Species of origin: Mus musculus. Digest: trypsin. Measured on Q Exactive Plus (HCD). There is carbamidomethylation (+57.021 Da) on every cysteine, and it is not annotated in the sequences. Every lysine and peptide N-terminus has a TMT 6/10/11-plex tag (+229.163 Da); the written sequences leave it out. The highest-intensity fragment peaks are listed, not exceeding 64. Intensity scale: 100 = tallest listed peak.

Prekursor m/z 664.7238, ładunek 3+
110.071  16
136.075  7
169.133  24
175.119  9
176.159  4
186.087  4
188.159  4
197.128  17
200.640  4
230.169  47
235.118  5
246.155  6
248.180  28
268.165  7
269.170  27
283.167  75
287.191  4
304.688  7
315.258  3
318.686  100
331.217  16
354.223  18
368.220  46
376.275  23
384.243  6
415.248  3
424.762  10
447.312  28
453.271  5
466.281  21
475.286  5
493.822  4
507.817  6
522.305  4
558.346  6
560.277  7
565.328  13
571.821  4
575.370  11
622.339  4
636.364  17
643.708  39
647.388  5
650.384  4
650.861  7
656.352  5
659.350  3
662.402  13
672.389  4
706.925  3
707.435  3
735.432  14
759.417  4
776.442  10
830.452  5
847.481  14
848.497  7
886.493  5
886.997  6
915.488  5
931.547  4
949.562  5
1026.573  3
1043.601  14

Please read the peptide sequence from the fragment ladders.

The uncharged mass of the precursor at m/z 664.7238 (3+) is 1991.150 Da.

The y series goes from the C-terminus, and its starting value is water plus a proton (19.018):
y1 376.275: +357.257 = K(+229.16)
y2 447.312: +71.037 = A
y3 575.370: +128.058 = Q
y4 662.402: +87.032 = S
y5 776.442: +114.040 = N
y6 847.481: +71.039 = A
y8 1043.601: +196.120 = maybe P + V; order not shown
Remainder from the last y ion to MH+: 948.56 = an open gap

Stepping through the b ions from the N-terminus, beginning from a proton (1.007):
b1 331.217: +330.210 = T with the terminal +229.16
b3 565.328: +234.111 = maybe A + Y, or F + S, or H + P; order not shown
b4 636.364: +71.036 = A
b5 735.432: +99.068 = V
b7 949.562: +214.130 = maybe L/I + T; order not shown

Sequence with mass gaps: T[gap 234.111]AV[gap 214.130][gap 196.120]ANSQAK.

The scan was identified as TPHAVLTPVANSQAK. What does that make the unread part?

234.111 Da is PH, whose residues add up to 234.112.
214.130 Da is LT, whose residues add up to 214.132.
196.120 Da is PV, whose residues add up to 196.121.
The whole peptide comes to 1991.157 Da, against 1991.150 measured.

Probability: 0.99
Fragment annotation: 110.07 = imm. H; 169.13 = PV-CO internal; 186.09 = AN internal; 197.13 = PV internal; 230.17 = tag ion; 235.12 = PH internal; 268.17 = PVA internal; 283.17 = b3 2+; 318.69 = b4 2+; 331.22 = b1; 368.22 = b5 2+; 376.28 = y1; 424.76 = b6 2+; 447.31 = y2; 466.28 = b7-H2O 2+; 475.29 = b7 2+; 522.31 = y8 2+; 558.35 = y3-NH3; 565.33 = b3; 575.37 = y3; 636.36 = b4; 662.40 = y4; 707.44 = a5; 735.43 = b5; 759.42 = y5-NH3; 776.44 = y5; 830.45 = y6-NH3; 847.48 = y6; 931.55 = b7-H2O; 949.56 = b7; 1026.57 = y8-NH3; 1043.60 = y8